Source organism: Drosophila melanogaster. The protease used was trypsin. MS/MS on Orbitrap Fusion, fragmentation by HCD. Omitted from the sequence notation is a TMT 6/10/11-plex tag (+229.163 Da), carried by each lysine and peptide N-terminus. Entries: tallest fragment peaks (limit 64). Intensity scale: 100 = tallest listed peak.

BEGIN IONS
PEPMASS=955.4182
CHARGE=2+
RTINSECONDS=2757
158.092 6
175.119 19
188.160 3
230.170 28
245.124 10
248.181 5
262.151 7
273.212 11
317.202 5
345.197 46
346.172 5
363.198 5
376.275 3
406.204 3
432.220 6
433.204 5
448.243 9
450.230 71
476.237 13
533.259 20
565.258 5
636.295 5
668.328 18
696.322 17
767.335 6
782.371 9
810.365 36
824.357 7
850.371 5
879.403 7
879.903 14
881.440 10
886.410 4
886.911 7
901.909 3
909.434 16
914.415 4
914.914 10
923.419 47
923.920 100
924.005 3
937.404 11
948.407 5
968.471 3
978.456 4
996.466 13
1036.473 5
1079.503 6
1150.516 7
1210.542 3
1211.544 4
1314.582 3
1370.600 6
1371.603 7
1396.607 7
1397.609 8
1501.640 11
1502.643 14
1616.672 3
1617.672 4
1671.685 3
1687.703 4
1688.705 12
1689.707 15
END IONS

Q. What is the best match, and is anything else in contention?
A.
  DMGYNVSM[Oxidation]MADSTSR, 95%

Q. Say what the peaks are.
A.
| m/z | ion |
|---|---|
| 158.092 | y1-NH3 |
| 175.119 | y1 |
| 230.170 | tag ion |
| 245.124 | y2-NH3 |
| 262.151 | y2 |
| 317.202 | a1 |
| 345.197 | b1 |
| 346.172 | y3-NH3 |
| 363.198 | y3 |
| 432.220 | y4-H2O |
| 433.204 | y4-NH3 |
| 448.243 | a2 |
| 450.230 | y4 |
| 476.237 | b2 |
| 533.259 | b3 |
| 565.258 | y5 |
| 636.295 | y6 |
| 668.328 | a4 |
| 696.322 | b4 |
| 767.335 | y7 |
| 782.371 | a5 |
| 810.365 | b5 |
| 850.371 | y8-CH4SO |
| 881.440 | a6 |
| 909.434 | b6 |
| 923.419 | parent-CH4SO 2+ |
| 923.920 | parent-CH4SO 2+ 13C |
| 937.404 | y9-CH4SO |
| 968.471 | a7 |
| 978.456 | b7-H2O |
| 996.466 | b7 |
| 1036.473 | y10-CH4SO |
| 1079.503 | b8-CH4SO |
| 1150.516 | y11-CH4SO |
| 1210.542 | b9-CH4SO |
| 1370.600 | y13-CH4SO |
| 1371.603 | y13-CH4SO 13C |
| 1396.607 | b11-CH4SO |
| 1397.609 | b11-CH4SO 13C |
| 1501.640 | y14-CH4SO |
| 1502.643 | y14-CH4SO 13C |

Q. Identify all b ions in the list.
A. b1, b2, b3, b4, b5, b6 and b7.